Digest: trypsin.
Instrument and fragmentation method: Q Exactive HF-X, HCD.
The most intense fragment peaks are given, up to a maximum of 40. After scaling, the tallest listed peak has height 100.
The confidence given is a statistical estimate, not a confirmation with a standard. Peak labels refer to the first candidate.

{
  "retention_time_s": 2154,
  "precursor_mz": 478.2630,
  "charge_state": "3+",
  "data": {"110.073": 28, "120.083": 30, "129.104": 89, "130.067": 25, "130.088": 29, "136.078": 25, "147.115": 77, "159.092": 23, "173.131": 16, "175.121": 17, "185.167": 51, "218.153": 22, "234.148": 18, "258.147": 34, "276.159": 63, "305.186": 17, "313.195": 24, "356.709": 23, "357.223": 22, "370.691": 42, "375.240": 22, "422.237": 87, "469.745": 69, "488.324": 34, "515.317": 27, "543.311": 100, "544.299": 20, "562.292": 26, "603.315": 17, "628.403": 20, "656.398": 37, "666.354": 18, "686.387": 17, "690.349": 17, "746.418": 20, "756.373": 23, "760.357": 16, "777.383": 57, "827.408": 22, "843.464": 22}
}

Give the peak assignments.
543.311 [b4], 129.104 [y1-H2O], 147.115 [y1], 777.383 [y7], 656.398 [b5], 120.083 [b2-NH3²⁺], 130.088 [y1-NH3], 515.317 [a4], 562.292 [y5], 159.092 [imm(W)], 628.403 [a5], 234.148 [y2], 305.186 [y3], 690.349 [y6], 760.357 [y7-NH3]

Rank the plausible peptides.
{"RVTWLSQEQASK": "confident, 99%"}

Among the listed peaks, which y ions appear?
y1, y2, y3, y5, y6 and y7.

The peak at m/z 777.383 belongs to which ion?
The peak at m/z 777.383 is y7: the last 7 residues (SQEQASK), charge 1+.

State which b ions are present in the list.
b4 and b5.